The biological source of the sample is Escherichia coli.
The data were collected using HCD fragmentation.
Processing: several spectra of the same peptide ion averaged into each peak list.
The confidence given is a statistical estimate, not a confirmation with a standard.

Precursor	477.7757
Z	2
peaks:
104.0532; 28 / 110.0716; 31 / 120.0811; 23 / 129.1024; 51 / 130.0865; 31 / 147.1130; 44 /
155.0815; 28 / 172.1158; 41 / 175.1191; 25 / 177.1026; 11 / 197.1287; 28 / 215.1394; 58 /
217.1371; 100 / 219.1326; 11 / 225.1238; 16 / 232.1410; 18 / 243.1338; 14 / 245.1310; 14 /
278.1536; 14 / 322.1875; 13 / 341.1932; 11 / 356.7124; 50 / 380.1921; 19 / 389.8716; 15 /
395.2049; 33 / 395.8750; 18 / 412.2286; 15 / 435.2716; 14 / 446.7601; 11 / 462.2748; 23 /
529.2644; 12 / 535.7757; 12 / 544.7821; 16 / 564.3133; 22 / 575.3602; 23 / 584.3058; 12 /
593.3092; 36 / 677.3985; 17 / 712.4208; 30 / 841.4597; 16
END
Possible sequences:
  IEHLALMK	99%
PTMs: none
Monoisotopic mass: 953.5368 Da
Share of listed intensity explained: 64%
Cleavages seen: 7 of 7
Residues whose order the peaks leave open: none
Fragment matches: 104.0532 -> immonium M; 110.0716 -> immonium H; 129.1024 -> y1-H2O; 130.0865 -> y1-NH3; 147.1130 -> y1; 215.1394 -> a2; 217.1371 -> internal LM-CO; 225.1238 -> b2-H2O; 243.1338 -> b2; 245.1310 -> internal LM; 278.1536 -> y2; 322.1875 -> internal HLA; 356.7124 -> y6++; 380.1921 -> b3; 412.2286 -> y7-H2O++; 435.2716 -> internal HLAL; 462.2748 -> y4; 564.3133 -> b5; 575.3602 -> y5; 677.3985 -> b6; 712.4208 -> y6; 841.4597 -> y7